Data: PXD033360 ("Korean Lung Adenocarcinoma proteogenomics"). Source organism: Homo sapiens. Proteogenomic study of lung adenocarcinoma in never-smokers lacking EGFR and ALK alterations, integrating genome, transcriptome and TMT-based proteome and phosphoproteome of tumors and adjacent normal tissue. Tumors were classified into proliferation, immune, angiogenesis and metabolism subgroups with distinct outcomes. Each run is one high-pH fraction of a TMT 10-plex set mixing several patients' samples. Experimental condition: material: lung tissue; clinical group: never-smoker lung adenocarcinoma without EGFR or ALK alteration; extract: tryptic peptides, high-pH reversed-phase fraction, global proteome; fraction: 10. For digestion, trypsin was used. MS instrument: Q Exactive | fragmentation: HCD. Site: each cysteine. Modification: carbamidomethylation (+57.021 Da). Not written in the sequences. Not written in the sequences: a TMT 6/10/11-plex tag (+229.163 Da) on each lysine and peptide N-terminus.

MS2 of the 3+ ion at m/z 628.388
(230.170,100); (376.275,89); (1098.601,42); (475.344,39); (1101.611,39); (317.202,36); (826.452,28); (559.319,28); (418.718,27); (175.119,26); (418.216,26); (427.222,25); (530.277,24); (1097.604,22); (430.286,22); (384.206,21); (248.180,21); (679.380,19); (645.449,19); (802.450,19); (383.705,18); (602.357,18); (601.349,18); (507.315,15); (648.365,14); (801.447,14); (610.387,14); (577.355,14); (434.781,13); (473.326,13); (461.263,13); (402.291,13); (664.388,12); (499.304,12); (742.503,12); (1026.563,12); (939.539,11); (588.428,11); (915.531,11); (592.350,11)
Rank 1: RLQLQESGPGLVK
How sure: 0.99
Modifications: only the fixed ones | Molecular formula: C78[13C]8H149N21[15N]2O23 | Share of listed intensity explained: 34% | Bonds covered: 7 of 12 | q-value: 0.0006 | Precursor neutral mass: 1882.142 Da
Fragment ions: 230.170 -> tag ion | 376.275 -> y1+ | 434.781 -> b5++ | 475.344 -> y2+ | 499.304 -> b6++ | 588.428 -> y3+ | 610.387 -> b3-NH3+ | 645.449 -> y4+ | 648.365 -> b10++ | 742.503 -> y5+